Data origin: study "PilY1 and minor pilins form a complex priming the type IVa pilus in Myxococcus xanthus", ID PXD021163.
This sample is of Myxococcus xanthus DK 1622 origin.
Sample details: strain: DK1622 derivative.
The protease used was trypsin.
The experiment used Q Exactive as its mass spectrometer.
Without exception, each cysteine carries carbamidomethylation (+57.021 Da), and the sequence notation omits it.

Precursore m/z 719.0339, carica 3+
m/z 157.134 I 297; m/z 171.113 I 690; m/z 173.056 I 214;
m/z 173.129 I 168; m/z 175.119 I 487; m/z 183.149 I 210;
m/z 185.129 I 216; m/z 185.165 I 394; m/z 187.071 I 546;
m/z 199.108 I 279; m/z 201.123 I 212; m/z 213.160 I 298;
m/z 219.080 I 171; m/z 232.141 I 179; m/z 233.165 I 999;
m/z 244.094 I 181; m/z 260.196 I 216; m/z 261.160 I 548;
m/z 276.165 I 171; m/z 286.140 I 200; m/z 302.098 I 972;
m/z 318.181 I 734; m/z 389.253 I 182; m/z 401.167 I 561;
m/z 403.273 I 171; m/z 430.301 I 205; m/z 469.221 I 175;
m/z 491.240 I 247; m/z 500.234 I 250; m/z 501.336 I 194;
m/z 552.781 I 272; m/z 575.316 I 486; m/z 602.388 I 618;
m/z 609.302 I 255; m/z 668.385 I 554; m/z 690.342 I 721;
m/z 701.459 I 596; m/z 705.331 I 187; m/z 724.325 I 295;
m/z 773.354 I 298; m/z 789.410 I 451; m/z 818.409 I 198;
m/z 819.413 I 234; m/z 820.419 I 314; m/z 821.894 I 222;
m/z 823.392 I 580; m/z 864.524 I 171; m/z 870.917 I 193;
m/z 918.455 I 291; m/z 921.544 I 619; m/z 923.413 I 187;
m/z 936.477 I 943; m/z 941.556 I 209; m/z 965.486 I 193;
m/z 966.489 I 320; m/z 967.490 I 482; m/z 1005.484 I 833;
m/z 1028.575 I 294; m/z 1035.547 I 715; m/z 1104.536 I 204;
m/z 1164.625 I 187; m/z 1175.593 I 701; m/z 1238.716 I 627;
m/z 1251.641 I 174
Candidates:
1. VLAM[Oxidation]DGTSISGGEGYVTAGLLK 90%
Modifications: oxidation on M4 | Calculated mass: 2154.0878 Da | Bond coverage: 10 of 21 | From protein: Patatin-like phospholipase family protein (MXAN_4295, Q1D4F3) | Organism: Myxococcus xanthus | Stretches of unproven order: V1-L2, A3-I9, G11-E13, G19-L20, L21-K22
Marked peaks:
921.544	y9
602.388	y6
701.459	y7
185.165	a2
773.354	b8-H2O
213.160	b2
260.196	y2
430.301	y4
501.336	y5
1164.625	y12
1251.641	y13
864.524	y8